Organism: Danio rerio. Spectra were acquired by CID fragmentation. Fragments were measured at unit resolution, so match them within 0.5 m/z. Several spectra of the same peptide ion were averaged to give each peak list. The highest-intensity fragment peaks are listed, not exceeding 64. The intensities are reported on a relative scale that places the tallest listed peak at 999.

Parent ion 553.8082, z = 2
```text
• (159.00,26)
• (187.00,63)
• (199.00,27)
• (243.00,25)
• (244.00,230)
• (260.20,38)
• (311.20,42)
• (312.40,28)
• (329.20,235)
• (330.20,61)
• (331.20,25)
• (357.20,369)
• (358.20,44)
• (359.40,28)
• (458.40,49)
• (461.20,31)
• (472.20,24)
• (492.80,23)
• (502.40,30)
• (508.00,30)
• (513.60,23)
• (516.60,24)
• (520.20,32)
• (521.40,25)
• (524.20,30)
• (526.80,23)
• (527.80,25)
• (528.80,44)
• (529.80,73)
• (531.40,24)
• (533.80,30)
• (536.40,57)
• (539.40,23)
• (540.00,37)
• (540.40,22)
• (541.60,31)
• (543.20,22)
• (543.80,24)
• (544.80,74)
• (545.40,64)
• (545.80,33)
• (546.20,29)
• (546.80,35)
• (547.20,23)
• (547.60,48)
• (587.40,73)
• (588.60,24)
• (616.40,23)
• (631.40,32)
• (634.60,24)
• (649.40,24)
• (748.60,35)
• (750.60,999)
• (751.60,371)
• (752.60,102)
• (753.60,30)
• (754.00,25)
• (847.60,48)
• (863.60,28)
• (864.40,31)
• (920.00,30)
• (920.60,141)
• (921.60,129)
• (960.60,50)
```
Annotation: {"y2": 260.20, "y4": 458.40, "y5": 587.40, "y6": 750.60, "y7": 863.60, "y8": 920.60, "b3": 244.00, "b4": 357.20, "b5": 520.20, "b6": 649.40, "b8": 847.60, "b9": 960.60, "b6-H2O": 631.40, "a4": 329.20, "b4 iso1": 358.20, "y5 iso1": 588.60, "y6 iso1": 751.60}
Suggested sequence: DAGIYEVVLK (prob. 0.99)
Mods: none
Formula: C51H83N11O16
Order taken from the database: D1-A2